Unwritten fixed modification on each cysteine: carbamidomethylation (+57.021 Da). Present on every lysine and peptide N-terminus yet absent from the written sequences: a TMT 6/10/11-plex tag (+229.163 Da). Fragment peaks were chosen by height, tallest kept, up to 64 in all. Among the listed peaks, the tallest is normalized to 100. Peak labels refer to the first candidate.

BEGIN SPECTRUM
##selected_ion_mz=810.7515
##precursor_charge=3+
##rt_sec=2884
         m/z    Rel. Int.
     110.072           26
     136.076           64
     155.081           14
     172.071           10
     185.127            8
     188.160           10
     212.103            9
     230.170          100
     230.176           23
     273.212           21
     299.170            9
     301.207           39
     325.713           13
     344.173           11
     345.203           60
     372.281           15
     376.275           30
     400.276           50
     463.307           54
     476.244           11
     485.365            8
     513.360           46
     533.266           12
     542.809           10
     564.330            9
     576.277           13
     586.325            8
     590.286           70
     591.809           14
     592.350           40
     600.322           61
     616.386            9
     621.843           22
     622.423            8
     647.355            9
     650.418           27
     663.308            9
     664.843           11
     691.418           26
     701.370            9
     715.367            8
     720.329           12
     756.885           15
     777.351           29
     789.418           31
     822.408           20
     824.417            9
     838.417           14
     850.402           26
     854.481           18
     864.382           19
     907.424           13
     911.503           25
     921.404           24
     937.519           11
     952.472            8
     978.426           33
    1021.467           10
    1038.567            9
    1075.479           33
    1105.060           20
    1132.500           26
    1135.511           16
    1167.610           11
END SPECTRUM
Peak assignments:
immonium H	110.072
immonium Y	136.076
tag ion	230.170
a1	273.212
b1	301.207
b4++	325.713
a2	372.281
y1	376.275
b2	400.276
y2	463.307
a3	485.365
b3	513.360
b7++	542.809
b8-NH3++	591.809
y3	592.350
b8++	600.322
a4	622.423
b4	650.418
b9++	664.843
y4	691.418
b10++	715.367
parent-CH4SO+++	789.418
y5	854.481
y6-CH4SO	937.519
y7-CH4SO	1038.567
y8-CH4SO	1167.610
Proposed peptides:
  AVIHYRDDETM[Oxidation]YVESK (near certain)
Modified residues: oxidation on M11
Formula: C101[13C]8H170N24[15N]2O34S
Precursor mass error: +1.0 ppm
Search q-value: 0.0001
Protein match: Actin-related protein 2/3 complex subunit 2 (ARPC2, O15144)
Species: Homo sapiens
Observed mass: 2429.233 Da

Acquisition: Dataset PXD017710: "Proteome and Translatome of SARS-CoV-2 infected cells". Sample species: Homo sapiens. Human cells were infected with SARS-CoV-2 and their proteome and translatome were profiled at 2, 6, 10 and 24 hours after infection. Samples were multiplexed with TMT labelling, with a bridge channel of control sample, and the pooled multiplex was fractionated by high-pH reversed-phase chromatography. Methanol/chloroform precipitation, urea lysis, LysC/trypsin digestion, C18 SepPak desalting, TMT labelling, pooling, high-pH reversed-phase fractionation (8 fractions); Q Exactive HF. Experimental condition: run type: fraction series; material: cells; fraction: 3. Cleaved with trypsin. The measurements used Q Exactive HF as the mass spectrometer and HCD for fragmentation.